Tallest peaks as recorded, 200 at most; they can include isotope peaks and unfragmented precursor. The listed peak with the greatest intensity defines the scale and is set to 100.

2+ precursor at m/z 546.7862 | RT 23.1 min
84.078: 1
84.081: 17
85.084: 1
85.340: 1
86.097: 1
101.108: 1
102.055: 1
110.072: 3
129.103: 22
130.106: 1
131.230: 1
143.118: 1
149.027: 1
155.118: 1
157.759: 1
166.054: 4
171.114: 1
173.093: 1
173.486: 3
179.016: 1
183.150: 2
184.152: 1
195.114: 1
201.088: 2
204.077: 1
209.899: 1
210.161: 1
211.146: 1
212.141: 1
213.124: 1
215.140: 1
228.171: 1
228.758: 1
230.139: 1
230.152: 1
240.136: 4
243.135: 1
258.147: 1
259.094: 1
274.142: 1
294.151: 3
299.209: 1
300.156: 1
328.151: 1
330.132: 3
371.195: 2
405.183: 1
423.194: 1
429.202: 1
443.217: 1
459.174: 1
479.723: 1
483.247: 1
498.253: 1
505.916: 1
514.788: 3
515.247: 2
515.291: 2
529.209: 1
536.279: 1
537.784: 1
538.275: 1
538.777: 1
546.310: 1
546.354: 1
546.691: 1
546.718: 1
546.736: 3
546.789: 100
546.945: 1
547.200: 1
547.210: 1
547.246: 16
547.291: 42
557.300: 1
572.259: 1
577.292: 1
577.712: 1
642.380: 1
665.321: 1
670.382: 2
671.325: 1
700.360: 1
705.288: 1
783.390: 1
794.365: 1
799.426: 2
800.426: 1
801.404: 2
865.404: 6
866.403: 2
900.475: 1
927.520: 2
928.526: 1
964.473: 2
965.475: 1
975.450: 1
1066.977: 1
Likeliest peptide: KVAEEIEKM[Oxidation]
How sure: 0.99
Elemental formula: C46H81N11O17S
Calculated mass: 1091.5533 Da
Mass error: +4.2 ppm
Intensity explained: 57%
Bond coverage: 8 of 8
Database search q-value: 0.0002
Organism: Homo sapiens
Order not shown by the fragments: none
Ions assigned:
| m/z | ion |
|---|---|
| 84.081 | immonium K-17 |
| 85.084 | immonium K-17 13C |
| 86.097 | immonium L/I |
| 101.108 | a1 |
| 102.055 | immonium E |
| 166.054 | y1 |
| 210.161 | b2-18 |
| 211.146 | b2-17 |
| 228.171 | b2 |
| 230.152 | y2-64 |
| 294.151 | y2 |
| 299.209 | b3 |
| 300.156 | int(VAE) |
| 330.132 | int(AEE) |
| 405.183 | y3-18 |
| 423.194 | y3 |
| 429.202 | int(VAEE) |
| 443.217 | int(AEEI) |
| 514.788 | parent-64^2+ |
| 515.291 | parent-64^2+ 13C |
| 536.279 | y4 |
| 537.784 | parent-18^2+ |
| 538.275 | parent-17^2+ |
| 538.777 | parent-17^2+ 13C |
| 546.789 | parent^2+ |
| 557.300 | b5 |
| 665.321 | y5 |
| 670.382 | b6 |
| 794.365 | y6 |
| 799.426 | b7 |
| 800.426 | b7 13C |
| 801.404 | y7-64 |
| 865.404 | y7 |
| 866.403 | y7 13C |
| 900.475 | y8-64 |
| 927.520 | b8 |
| 928.526 | b8 13C |
| 964.473 | y8 |
| 965.475 | y8 13C |

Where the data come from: The sample was sourced from Homo sapiens. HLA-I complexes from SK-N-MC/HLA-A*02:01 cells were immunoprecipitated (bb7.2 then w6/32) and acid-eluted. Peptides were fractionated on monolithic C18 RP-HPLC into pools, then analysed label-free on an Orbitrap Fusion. Conditions of this sample: run type: fraction series; strain: SK-N-MC expressing HLA-A*02:01; material: cells; health: Ewing sarcoma; treatment: interferon gamma; dose: 100 IU/mL; time: 24 h; extract: HLA class I peptides (bb7.2 immunoprecipitation); fraction: 4. No protease was added before measurement. MS instrument: Orbitrap Fusion | fragmentation: HCD.